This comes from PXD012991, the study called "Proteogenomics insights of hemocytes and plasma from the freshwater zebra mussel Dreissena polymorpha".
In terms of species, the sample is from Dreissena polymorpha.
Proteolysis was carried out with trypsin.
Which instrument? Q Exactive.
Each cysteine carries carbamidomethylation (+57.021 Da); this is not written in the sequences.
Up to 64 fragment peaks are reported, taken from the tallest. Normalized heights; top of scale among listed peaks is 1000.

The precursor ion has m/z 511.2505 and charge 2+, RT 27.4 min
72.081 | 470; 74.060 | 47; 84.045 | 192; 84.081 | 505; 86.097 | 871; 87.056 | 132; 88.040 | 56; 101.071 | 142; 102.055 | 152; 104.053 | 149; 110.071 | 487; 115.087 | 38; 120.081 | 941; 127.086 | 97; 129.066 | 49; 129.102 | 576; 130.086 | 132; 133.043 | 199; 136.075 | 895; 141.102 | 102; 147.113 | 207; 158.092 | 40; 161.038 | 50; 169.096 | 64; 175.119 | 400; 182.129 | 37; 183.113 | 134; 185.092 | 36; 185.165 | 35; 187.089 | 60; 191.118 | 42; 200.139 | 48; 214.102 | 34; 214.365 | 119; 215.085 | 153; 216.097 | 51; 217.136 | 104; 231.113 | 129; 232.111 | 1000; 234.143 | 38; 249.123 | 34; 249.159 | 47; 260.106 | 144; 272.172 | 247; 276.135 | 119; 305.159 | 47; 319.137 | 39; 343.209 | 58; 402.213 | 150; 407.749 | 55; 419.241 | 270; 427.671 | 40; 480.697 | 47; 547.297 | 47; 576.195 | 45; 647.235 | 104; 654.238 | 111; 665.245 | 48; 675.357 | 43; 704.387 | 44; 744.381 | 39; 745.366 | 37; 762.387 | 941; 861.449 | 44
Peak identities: [(175.119, "y1"), (419.241, "y3"), (547.297, "y4"), (675.357, "y5"), (762.387, "y6"), (861.449, "y7"), (260.106, "b2"), (158.092, "y1-NH3"), (305.159, "y2-NH3"), (402.213, "y3-NH3"), (744.381, "y6-H2O"), (745.366, "y6-NH3"), (133.043, "a1"), (232.111, "a2"), (216.097, "internal SQ"), (72.081, "imm V"), (84.045, "imm Q-NH3"), (101.071, "imm Q"), (120.081, "imm F")]
Plausible peptides:
  CVSQQPFR 99%
Theoretical neutral mass: 1020.4811 Da
Precursor error: +5.2 ppm
Explained intensity: 44%
Backbone bonds with an ion: 6 of 7
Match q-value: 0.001
From protein: Chitinase (DPMN_170692, A0A9D4DZV5)
Protein positions: 456-463